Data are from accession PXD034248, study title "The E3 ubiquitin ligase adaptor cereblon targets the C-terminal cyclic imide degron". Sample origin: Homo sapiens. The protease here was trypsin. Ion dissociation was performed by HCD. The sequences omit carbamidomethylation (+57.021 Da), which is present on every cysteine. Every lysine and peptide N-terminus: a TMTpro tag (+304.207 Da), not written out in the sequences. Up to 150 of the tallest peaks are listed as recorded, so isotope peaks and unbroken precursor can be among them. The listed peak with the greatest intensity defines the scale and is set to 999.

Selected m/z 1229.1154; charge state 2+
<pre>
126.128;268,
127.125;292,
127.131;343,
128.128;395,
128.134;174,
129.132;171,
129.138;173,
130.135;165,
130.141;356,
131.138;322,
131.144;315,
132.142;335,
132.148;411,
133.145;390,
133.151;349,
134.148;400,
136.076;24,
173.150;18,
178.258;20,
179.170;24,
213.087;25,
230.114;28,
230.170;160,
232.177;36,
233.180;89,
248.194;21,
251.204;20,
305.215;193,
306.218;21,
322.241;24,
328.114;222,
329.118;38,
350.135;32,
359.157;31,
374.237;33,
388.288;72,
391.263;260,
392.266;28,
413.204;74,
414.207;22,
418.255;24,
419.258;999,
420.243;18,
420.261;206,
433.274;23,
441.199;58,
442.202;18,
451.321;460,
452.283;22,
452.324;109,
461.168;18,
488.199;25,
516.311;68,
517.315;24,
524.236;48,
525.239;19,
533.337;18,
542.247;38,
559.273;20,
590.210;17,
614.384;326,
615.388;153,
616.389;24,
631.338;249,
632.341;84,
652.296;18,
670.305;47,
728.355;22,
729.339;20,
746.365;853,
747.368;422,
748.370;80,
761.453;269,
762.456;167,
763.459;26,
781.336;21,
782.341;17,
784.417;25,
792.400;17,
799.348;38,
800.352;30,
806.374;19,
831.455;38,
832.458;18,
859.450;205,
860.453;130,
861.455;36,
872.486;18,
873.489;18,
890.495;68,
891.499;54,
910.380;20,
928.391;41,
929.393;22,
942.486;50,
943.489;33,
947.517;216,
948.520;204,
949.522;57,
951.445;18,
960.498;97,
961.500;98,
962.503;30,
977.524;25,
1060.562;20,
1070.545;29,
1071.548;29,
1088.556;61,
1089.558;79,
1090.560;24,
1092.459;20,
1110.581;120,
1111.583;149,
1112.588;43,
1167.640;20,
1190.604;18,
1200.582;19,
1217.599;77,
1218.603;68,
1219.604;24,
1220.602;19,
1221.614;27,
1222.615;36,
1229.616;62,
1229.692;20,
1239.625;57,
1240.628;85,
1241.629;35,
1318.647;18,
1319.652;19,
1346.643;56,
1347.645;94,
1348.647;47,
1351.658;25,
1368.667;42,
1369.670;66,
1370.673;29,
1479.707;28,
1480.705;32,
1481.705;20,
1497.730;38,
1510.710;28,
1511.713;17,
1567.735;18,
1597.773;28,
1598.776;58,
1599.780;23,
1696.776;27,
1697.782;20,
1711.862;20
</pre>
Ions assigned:
- 126.128: reporter
- 127.125: reporter
- 127.131: reporter
- 128.128: reporter
- 128.134: reporter
- 129.132: reporter
- 129.138: reporter
- 130.135: reporter
- 130.141: reporter
- 131.138: reporter
- 131.144: reporter
- 132.142: reporter
- 132.148: reporter
- 133.145: reporter
- 133.151: reporter
- 134.148: reporter
- 136.076: immonium Y
- 213.087: internal-PD
- 230.114: internal-TQ
- 305.215: tag ion
- 306.218: tag ion isotope
- 328.114: internal-PDD
- 329.118: internal-PDD isotope
- 350.135: internal-EYG
- 359.157: internal-TQE
- 391.263: a1
- 392.266: a1 isotope
- 419.258: b1
- 420.261: b1 isotope
- 441.199: internal-PDDI
- 442.202: internal-PDDI isotope
- 451.321: y1
- 452.324: y1 isotope
- 488.199: internal-TQEE
- 516.311: b2
- 517.315: b2 isotope
- 542.247: internal-PDDIT
- 614.384: y2
- 615.388: y2 isotope
- 616.389: y2 2nd isotope
- 631.338: b3
- 632.341: b3 isotope
- 670.305: internal-PDDITQ
- 728.355: b4-H2O
- 729.339: b4-NH3
- 746.365: b4
- 747.368: b4 isotope
- 748.370: b4 2nd isotope
- 761.453: y3
- 762.456: y3 isotope
- 763.459: y3 2nd isotope
- 831.455: a5
- 832.458: a5 isotope
- 859.450: b5
- 860.453: b5 isotope
- 861.455: b5 2nd isotope
- 872.486: y4-H2O
- 873.489: y4-H2O isotope
- 890.495: y4
- 891.499: y4 isotope
- 942.486: b6-H2O
- 943.489: b6-H2O isotope
- 947.517: y5
- 948.520: y5 isotope
- 949.522: y5 2nd isotope
- 960.498: b6
- 961.500: b6 isotope
- 962.503: b6 2nd isotope
- 1060.562: a7
- 1070.545: b7-H2O
- 1071.548: b7-H2O isotope
- 1088.556: b7
- 1089.558: b7 isotope
- 1090.560: b7 2nd isotope
- 1110.581: y6
- 1111.583: y6 isotope
- 1112.588: y6 2nd isotope
- 1200.582: b8-NH3
- 1217.599: b8
- 1218.603: b8 isotope
- 1219.604: b8 2nd isotope
- 1220.602: b8 3rd isotope
- 1221.614: y7-H2O
- 1222.615: y7-H2O isotope
- 1239.625: y7
- 1240.628: y7 isotope
- 1241.629: y7 2nd isotope
- 1318.647: a9
- 1319.652: a9 isotope
- 1346.643: b9
- 1347.645: b9 isotope
- 1348.647: b9 2nd isotope
- 1368.667: y8
- 1369.670: y8 isotope
- 1370.673: y8 2nd isotope
- 1479.707: y9-NH3
- 1480.705: y9-NH3 isotope
- 1481.705: y9-NH3 2nd isotope
- 1597.773: y10
- 1598.776: y10 isotope
- 1599.780: y10 2nd isotope
Proposed sequence: NPDDITQEEYGEFYK isolated at M+1, 90%
Elemental formula: C98[13C]14H164N20[15N]4O37; Bonds covered: 14 of 14; Organism: Homo sapiens; Observed mass: 2456.216 Da (M+1 peak)